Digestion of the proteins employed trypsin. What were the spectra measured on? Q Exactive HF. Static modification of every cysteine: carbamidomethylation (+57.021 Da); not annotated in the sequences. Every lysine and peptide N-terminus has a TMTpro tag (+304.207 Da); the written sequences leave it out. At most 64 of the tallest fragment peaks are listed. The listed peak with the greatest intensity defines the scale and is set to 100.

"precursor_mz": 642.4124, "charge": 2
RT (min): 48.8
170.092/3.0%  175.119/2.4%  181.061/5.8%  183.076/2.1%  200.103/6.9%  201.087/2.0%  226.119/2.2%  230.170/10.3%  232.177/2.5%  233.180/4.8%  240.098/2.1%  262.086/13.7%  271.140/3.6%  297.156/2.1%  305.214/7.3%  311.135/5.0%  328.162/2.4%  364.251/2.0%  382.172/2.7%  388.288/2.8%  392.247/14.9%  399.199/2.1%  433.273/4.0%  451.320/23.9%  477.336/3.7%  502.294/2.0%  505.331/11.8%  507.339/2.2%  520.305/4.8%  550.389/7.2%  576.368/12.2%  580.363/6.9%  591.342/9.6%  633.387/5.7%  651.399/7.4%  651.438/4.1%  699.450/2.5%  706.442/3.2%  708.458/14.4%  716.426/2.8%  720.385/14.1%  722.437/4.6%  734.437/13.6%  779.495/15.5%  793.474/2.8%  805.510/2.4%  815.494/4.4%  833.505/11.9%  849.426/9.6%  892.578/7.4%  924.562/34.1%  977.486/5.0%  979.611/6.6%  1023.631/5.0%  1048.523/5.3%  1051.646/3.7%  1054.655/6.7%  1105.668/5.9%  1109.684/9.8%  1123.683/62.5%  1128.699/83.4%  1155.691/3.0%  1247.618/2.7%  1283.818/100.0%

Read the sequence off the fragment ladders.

The 2+ precursor ion, m/z 642.4124, has neutral mass 1282.810 Da.

y ions: C-terminus first, starting mass water plus a proton (19.018):
y1 451.320: +432.302 = K(+304.21)
y2 550.389: +99.069 = V
y3 651.438: +101.049 = T
y4 708.458: +57.020 = G
y5 779.495: +71.037 = A
y6 892.578: +113.083 = L/I
Between the last y ion and the whole peptide (MH+): 391.24 = S with the terminal +304.21

b ladder as read from the N-terminus, with a proton (1.007) as the base:
b1 392.247: +391.240 = S with the terminal +304.21
b2 505.331: +113.084 = L/I
b3 576.368: +71.037 = A
b4 633.387: +57.019 = G
b5 734.437: +101.050 = T
b6 833.505: +99.068 = V
From: last b ion; to: whole peptide (MH+ - H2O); difference: 432.30 = K(+304.21)

The peptide SIAGTVK is the match, with a theoretical mass of 1282.811 Da. Telling L from I takes more than these masses.

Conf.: 0.99
Peak identities:
m/z 305.214: whole tag
m/z 364.251: a1
m/z 392.247: b1
m/z 451.320: y1
m/z 477.336: a2
m/z 505.331: b2
m/z 550.389: y2
m/z 576.368: b3
m/z 633.387: b4
m/z 651.438: y3
m/z 706.442: a5
m/z 708.458: y4
m/z 716.426: b5-18
m/z 734.437: b5
m/z 779.495: y5
m/z 805.510: a6
m/z 815.494: b6-18
m/z 833.505: b6
m/z 892.578: y6
m/z 1283.818: precursor